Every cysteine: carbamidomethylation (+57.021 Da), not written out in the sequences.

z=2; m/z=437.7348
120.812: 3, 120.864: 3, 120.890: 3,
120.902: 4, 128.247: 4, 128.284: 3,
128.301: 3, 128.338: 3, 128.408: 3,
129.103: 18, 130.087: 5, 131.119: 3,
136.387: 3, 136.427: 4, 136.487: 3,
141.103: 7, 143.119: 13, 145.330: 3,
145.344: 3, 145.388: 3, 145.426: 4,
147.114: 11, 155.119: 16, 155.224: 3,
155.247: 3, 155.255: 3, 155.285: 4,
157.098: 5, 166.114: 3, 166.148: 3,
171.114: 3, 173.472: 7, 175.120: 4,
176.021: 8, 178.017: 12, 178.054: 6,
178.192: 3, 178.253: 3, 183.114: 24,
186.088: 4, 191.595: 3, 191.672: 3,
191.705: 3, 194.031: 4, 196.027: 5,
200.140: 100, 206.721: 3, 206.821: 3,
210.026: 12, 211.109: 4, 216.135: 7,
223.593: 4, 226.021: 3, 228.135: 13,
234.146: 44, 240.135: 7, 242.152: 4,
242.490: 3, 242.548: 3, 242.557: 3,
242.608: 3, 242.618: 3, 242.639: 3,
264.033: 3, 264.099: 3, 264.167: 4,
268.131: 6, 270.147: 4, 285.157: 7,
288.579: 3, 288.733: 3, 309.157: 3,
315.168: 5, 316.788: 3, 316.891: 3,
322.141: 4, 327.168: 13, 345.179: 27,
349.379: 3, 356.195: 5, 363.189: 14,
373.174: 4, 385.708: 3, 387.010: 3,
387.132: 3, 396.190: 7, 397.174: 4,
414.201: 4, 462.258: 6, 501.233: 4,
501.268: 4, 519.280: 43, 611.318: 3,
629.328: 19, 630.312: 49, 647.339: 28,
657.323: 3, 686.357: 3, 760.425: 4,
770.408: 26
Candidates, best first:
- NLQGVESK (prob. 99%)
Modifications: none; Calculated mass: 873.4556 Da; Precursor mass error: -0.6 ppm; Matched intensity: 55%
Matched peaks:
129.10,y1-H2O
130.09,y1-NH3
147.11,y1
157.10,int. GV
186.09,int. QG
200.14,a2
211.11,b2-NH3
216.14,y2-H2O
228.14,b2
234.15,y2
242.15,int. LQ
285.16,int. QGV
315.17,y6-H2O 2+
345.18,y3-H2O
356.20,b3
363.19,y3
373.17,int. GVES
396.19,b4-NH3
414.20,int. QGVE
462.26,y4
501.27,y5-H2O
519.28,y5
629.33,y6-H2O
630.31,y6-NH3
647.34,y6
760.43,y7

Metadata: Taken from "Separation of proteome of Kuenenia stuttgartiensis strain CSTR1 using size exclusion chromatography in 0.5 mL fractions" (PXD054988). Source species: Candidatus Kuenenia stuttgartensis. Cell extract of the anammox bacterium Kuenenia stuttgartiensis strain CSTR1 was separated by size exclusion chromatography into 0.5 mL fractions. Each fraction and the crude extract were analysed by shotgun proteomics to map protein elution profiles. Digested with trypsin. Precursors were fragmented using HCD; instrument: Orbitrap Fusion.